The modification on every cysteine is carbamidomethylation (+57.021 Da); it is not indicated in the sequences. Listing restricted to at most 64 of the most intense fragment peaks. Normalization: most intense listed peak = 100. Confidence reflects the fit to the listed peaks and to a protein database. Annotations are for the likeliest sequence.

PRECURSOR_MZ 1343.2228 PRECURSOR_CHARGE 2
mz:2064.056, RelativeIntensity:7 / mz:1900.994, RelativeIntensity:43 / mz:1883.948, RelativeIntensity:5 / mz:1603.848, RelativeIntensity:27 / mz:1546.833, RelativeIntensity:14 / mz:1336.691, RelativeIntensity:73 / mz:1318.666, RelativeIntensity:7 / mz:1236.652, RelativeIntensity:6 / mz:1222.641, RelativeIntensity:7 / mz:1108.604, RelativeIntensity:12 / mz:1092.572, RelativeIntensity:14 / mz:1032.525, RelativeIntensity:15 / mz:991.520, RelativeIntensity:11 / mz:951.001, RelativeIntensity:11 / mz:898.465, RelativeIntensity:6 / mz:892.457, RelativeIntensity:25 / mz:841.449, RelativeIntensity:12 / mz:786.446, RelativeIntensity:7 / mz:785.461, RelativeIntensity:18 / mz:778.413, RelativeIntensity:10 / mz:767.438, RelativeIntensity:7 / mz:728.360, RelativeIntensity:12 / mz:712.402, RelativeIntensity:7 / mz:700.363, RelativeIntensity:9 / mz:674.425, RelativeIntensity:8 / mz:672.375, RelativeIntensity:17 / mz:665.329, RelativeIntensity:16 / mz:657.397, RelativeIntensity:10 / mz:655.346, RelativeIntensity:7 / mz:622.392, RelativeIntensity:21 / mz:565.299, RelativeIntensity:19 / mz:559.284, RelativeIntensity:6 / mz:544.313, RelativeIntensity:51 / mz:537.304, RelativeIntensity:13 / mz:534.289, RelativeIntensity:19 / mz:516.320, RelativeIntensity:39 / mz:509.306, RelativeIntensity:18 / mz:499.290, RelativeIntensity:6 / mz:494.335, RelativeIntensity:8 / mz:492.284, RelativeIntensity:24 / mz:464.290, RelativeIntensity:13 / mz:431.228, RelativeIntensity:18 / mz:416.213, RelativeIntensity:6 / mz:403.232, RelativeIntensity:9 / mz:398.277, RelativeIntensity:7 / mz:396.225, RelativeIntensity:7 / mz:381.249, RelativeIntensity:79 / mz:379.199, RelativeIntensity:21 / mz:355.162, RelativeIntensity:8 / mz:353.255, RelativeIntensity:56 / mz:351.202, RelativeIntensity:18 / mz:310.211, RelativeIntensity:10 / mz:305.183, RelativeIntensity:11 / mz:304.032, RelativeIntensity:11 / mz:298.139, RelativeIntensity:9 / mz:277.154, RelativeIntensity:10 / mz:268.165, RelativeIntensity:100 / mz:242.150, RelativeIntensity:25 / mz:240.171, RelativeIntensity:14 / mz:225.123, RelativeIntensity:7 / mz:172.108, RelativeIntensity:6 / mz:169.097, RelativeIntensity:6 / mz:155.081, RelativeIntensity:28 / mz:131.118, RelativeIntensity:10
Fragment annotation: int(PGL) (268.17), int(PGLI) (381.25), y12 (1336.69), int(PGLIY) (544.31), y18 (1900.99), int(PG) (155.08), y15 (1603.85), y8 (892.46), b2 (242.15), b5-NH3 (492.28), b6 (622.39), b4-NH3 (379.20), y5 (534.29), int(PAEGPI) (565.30), b7 (785.46), b5 (509.31), int(PFTVNL) (672.38), y6 (665.33), y19++ (1032.53), y14 (1546.83), y10 (1092.57), y9 (991.52), y3 (305.18), y18++ (951.00), y7 (778.41), int(IY) (277.15), int(PAE) (298.14), int(PAEG) (355.16), y19 (2064.06), y23++ (1222.64), y12-H2O (1318.67), b2-NH3 (225.12), b4 (396.23), b7-H2O (767.44), int(PFTVN) (559.28), y4-NH3 (416.21), int(PA) (169.10), b12 (1236.65), y18-NH3 (1883.95)
Shortlist:
- LQPGLIYPAEGPIPFTVNLMTQTGK - 99%
Elemental formula: C124H197N29O35S
Matched intensity: 71%
Backbone bonds with an ion: 16 of 24
Protein's organism: Helicobacter cinaedi
Residues the ladder does not order: L1-Q2, P3-G4, P8-E10, P14-F15, T21-Q22, T23-K25

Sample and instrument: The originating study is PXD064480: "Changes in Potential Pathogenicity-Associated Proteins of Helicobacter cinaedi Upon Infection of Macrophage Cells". Taxonomy: Helicobacter cinaedi CCUG 18818 = ATCC BAA-847. Proteolysis: trypsin. The peptides were measured on Q Exactive HF.